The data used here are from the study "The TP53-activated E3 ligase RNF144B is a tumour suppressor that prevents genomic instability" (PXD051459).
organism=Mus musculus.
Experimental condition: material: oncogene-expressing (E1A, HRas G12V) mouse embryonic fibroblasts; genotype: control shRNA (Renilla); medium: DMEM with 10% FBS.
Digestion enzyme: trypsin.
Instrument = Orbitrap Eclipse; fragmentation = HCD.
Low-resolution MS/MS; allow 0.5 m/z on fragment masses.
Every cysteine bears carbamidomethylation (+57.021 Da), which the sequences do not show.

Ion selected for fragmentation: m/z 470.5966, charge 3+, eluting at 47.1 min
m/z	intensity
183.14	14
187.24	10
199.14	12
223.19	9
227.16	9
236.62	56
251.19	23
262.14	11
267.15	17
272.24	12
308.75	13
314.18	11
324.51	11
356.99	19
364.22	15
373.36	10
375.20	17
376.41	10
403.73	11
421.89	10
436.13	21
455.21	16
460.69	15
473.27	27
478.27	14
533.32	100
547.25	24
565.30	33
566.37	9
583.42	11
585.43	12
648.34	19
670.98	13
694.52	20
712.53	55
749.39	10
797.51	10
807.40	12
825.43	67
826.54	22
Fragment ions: y2 +SR (262.14), y3 +L (375.20), y4 2+ +P (236.62), y5 +L (585.43), b6 (583.42), b7 +E (712.53), b7 2+ (356.99), b8 +L (825.43), b2-H2O (183.14), b6-H2O (565.30), b6-H2O isotope (566.37), b8 isotope (826.54)
Likeliest peptide: SLHGSTELLPLSR
Assignment confidence: 99%
Chemical formula: C61H104N18O20
Calculated monoisotopic mass: 1408.7674 Da
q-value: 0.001
Order not shown by the fragments: S1-T6, S12-R13